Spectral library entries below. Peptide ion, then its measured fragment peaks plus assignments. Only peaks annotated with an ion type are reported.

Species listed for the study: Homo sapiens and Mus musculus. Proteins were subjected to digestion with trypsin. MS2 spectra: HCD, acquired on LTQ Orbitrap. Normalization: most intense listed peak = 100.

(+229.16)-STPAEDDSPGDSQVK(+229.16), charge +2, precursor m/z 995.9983
230.170 : 100 (cleaved tag); 376.275 : 55 (y1); 317.202 : 50 (b1); 690.433 : 47 (y4); 945.433 : 41 (b7)
418.249 : 41 (b2); 959.533 : 37 (y7); 390.254 : 34 (a2); 475.343 : 24 (y2); 1046.565 : 21 (y8)
289.207 : 21 (a1); 830.407 : 19 (b6); 1032.465 : 15 (b8); 586.338 : 12 (b4); 715.381 : 12 (b5)
270.108 : 11 (int(PGD)); 413.166 : 10 (int(PAED)); 400.238 : 9 (b2-H2O); 1301.564 : 9 (b11); 558.344 : 9 (a4)
603.401 : 9 (y3); 357.140 : 8 (int(DSPG)); 1161.591 : 8 (y9); 485.198 : 8 (int(PGDSQ)); 687.386 : 7 (a5)
528.192 : 7 (int(PAEDD)); 1004.471 : 6 (a8); 169.097 : 6 (int(PA)); 862.480 : 6 (y6); 1573.745 : 6 (y13)
298.139 : 5 (int(PAE)); 805.460 : 5 (y5); 1014.454 : 5 (b8-H2O); 584.266 : 5 (int(PGDSQV)); 586.375 : 4 (y3-NH3)
1276.616 : 4 (y10); 615.224 : 4 (int(PAEDDS)); 802.406 : 4 (a6); 141.102 : 3 (int(PA-CO)); 1516.656 : 3 (b13)
1028.555 : 3 (y8-H2O)
How sure: confident

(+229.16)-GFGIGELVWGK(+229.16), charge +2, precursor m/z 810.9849
230.170 : 100 (cleaved tag); 790.428 : 89 (b6); 903.512 : 62 (b7); 619.376 : 56 (y3); 491.281 : 46 (b3)
433.297 : 45 (y2); 1002.581 : 42 (b8); 376.276 : 36 (y1); 576.370 : 29 (a4); 762.433 : 27 (a6)
604.365 : 23 (b4); 287.191 : 23 (b1); 661.386 : 21 (b5); 1017.591 : 21 (y7); 406.264 : 21 (a2)
718.444 : 21 (y4); 434.260 : 19 (b2); 875.517 : 17 (a7); 831.528 : 14 (y5); 974.586 : 11 (a8)
300.155 : 9 (int(IGE)); 120.081 : 9 (imm F); 259.196 : 8 (a1); 1187.695 : 8 (y9); 159.091 : 8 (imm W)
1188.658 : 8 (b9); 463.286 : 5 (a3); 1160.663 : 4 (a9); 801.973 : 4 (precursor-H2O(2+)); 1245.683 : 3 (b10)
960.571 : 3 (y6); 1334.768 : 3 (y10)
How sure: probable

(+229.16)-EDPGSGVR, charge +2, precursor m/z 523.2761
572.314 : 100 (y6); 474.240 : 53 (b2); 175.119 : 23 (y1); 772.367 : 14 (b6); 230.170 : 13 (cleaved tag)
359.213 : 8 (b1); 158.092 : 7 (y1-NH3); 555.288 : 6 (y6-NH3); 554.304 : 4 (y6-H2O); 628.314 : 4 (b4)
715.345 : 4 (b5); 299.135 : 4 (int(PGSG)); 687.346 : 3 (y7); 398.203 : 3 (int(PGSGV)); 331.218 : 3 (a1)
843.440 : 3 (a7); 112.087 : 3 (imm R-NH3); 754.357 : 2 (b6-H2O); 744.372 : 2 (a6); 514.272 : 2 (precursor-H2O(2+))
314.182 : 2 (y3-NH3); 257.160 : 2 (y2-NH3); 242.113 : 2 (int(PGS)); 871.434 : 2 (b7); 401.214 : 1 (y4-NH3)
418.241 : 1 (y4); 697.334 : 1 (b5-H2O); 458.236 : 1 (y5-NH3); 224.103 : 1 (int(PGS-H2O))
How sure: confident